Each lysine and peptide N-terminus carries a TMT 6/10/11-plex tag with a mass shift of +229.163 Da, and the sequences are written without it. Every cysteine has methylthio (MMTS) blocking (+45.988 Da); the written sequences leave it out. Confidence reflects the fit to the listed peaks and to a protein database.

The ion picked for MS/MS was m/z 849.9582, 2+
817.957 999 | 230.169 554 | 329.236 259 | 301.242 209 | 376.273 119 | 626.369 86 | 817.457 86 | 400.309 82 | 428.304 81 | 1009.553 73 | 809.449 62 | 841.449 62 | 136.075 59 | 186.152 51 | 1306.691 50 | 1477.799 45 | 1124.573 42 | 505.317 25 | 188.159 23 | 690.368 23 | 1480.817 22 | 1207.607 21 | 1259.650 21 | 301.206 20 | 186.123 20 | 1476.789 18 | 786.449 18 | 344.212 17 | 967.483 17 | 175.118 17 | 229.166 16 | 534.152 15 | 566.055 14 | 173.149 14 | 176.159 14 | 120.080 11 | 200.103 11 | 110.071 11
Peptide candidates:
1) VVM[Oxidation]DYNNLEK (99%)
Molecular formula: C69[13C]8H125N15[15N]2O23S
Error: -2.7 ppm
Explained intensity: 83%
Backbone bonds with an ion: 7 of 9
Source protein: Purine nucleoside phosphorylase (Pnp, P85973)
Organism: Rattus norvegicus
Precursor neutral mass: 1697.902 Da
What each peak is: 817.96: precursor-CH4SO++, 230.17: cleaved tag, 329.24: b1, 301.24: a1, 376.27: y1, 626.37: b4-CH4SO, 400.31: a2, 428.30: b2, 1009.55: y6, 841.45: precursor-NH3++, 136.08: imm Y, 1124.57: y7, 505.32: y2, 690.37: b4, 1207.61: y8-CH4SO, 1259.65: b9-CH4SO, 967.48: b6

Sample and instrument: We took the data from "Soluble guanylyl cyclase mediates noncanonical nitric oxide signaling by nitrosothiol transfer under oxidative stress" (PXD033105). Species listed for the study: Mus musculus and Rattus norvegicus. The proteins had been digested by trypsin. The experiment used Q Exactive HF as its mass spectrometer.